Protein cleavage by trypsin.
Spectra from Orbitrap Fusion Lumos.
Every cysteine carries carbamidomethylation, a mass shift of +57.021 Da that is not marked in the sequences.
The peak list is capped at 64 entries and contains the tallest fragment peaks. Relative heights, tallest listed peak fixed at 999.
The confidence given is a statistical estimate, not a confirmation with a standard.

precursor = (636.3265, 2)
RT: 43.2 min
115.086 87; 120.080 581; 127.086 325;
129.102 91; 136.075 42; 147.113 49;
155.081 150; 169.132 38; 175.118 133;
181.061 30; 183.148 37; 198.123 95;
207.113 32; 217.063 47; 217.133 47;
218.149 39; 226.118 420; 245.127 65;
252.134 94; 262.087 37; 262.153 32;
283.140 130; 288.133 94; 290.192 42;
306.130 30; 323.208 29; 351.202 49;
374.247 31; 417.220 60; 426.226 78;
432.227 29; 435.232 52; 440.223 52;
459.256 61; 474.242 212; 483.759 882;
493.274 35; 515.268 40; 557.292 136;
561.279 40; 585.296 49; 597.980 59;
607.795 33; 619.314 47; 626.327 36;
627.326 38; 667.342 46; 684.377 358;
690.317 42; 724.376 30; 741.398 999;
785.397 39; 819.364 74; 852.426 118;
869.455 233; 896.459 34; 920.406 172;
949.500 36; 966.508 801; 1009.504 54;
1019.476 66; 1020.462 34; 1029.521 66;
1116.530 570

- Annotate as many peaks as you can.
  120.080,imm(F)
127.086,int GP-CO
155.081,int GP
175.118,y1
198.123,int PQ-CO
217.133,int FP-CO
226.118,int PQ
245.127,int FP
283.140,int PQG
288.133,b3-H2O
417.220,y4
435.232,y9 2+
474.242,y5
483.759,y10 2+
493.274,int PQGPI
557.292,y11 2+
627.326,p-H2O 2+
684.377,y7
724.376,y8-NH3
741.398,y8
852.426,y9-NH3
869.455,y9
966.508,y10

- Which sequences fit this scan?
  1. ASFPQGPIGGANR - very strong